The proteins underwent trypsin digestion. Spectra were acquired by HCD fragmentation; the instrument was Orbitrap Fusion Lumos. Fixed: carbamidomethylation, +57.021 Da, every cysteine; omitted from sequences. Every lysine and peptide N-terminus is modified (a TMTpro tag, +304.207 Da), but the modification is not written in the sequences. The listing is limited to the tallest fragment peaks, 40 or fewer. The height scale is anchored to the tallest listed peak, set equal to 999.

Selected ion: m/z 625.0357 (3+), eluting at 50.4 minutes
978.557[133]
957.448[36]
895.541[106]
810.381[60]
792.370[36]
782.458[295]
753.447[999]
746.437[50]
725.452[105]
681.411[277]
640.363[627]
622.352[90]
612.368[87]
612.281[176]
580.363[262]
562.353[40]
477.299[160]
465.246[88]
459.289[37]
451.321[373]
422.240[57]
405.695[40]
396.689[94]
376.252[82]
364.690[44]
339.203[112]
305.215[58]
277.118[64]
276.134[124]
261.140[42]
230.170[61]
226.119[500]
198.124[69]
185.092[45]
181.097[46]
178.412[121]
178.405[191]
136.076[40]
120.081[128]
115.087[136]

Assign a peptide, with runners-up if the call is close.
ATYLPQLTTEK (near certain)

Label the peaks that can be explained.
136.076 immonium Y
198.124 int(PQ-CO)
226.119 int(PQ)
305.215 whole tag
339.203 int(LPQ)
376.252 b1
451.321 y1
459.289 b2-H2O
477.299 b2
562.353 y2-H2O
580.363 y2
612.368 a3
622.352 b3-H2O
640.363 b3
681.411 y3
725.452 a4
753.447 b4
782.458 y4
895.541 y5
978.557 b6

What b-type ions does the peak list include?
b1, b2, b3, b4 and b6.

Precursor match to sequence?
m/z calculated: 625.0357. Resulting error: 0.0 ppm.

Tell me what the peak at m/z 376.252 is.
Peak m/z 376.252 -> b1: the first residue (A), charge 1+.